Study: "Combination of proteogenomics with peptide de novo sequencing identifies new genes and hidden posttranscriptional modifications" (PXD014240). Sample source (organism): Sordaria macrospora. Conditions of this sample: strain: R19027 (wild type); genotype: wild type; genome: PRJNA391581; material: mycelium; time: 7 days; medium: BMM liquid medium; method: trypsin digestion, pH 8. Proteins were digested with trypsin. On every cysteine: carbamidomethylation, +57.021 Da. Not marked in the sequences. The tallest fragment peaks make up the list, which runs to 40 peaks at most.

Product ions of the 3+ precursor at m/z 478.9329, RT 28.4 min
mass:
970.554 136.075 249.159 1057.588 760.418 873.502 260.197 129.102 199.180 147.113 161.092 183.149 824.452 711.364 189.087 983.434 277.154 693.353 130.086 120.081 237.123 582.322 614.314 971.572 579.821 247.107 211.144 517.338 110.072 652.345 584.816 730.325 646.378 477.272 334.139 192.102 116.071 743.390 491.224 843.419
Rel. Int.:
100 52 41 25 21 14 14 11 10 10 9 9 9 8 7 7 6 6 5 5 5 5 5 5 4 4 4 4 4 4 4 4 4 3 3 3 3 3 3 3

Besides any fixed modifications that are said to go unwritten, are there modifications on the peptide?
No, none.

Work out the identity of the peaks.
y1 147.11, y2 260.20, y4 517.34, y5 646.38, y6 760.42, y7 873.50, y8 970.55, y9 1057.59, y10^2+ 579.82, b2 277.15, y1-H2O 129.10, y1-NH3 130.09, y6-NH3 743.39, y8-NH3^2+ 477.27, y11-H2O^2+ 652.35, a2 249.16, int(TS-CO) 161.09, int(PL-CO) 183.15, int(TS) 189.09, int(PL) 211.14, int(PLNEK) 582.32, int(PLNEKE) 711.36, imm(Y) 136.08

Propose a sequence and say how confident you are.
1. LYTSPLNEKEIK (confidence 99%)

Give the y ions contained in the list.
y1, y2, y4, y5, y6, y7, y8, y9 and y10.

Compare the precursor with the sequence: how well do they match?
Since the calculated m/z is 478.9328, the error works out to +0.2 ppm.

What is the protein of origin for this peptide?
Methyltransferase (SMACR_09737, A0A8S8ZEK7), residues 147 to 158 (not unique: other genes encoding it, 1).